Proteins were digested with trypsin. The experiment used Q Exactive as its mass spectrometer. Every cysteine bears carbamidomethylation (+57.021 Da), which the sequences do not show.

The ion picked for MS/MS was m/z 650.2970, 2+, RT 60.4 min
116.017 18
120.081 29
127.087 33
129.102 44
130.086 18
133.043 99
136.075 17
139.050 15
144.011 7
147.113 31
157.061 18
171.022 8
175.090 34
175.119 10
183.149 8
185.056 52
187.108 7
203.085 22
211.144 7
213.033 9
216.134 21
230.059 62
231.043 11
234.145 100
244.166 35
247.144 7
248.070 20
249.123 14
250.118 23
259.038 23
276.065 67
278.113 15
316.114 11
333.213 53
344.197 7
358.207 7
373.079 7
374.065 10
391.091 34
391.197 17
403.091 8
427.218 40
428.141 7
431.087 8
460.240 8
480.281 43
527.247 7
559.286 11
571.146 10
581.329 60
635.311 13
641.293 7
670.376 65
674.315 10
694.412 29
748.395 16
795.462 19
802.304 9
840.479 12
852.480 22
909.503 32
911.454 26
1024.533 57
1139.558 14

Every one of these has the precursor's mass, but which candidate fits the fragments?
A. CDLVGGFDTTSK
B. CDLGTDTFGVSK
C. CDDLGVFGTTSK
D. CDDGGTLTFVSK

D: CDDGGTLTFVSK. A count of matched b and y ions gives 6 for A, 7 for B, 7 for C and 13 for D.

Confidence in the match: high
Ions assigned: 120.081 imm(F), 129.102 y1-H2O, 130.086 y1-NH3, 133.043 a1, 147.113 y1, 187.108 VS internal, 216.134 y2-H2O, 234.145 y2, 247.144 FV internal, 248.070 a2, 249.123 TF internal, 276.065 b2, 333.213 y3, 373.079 b3-H2O, 391.091 b3, 480.281 y4, 581.329 y5, 641.293 precursor-H2O²⁺, 694.412 y6, 795.462 y7, 802.304 b8-H2O, 852.480 y8, 909.503 y9, 1024.533 y10, 1139.558 y11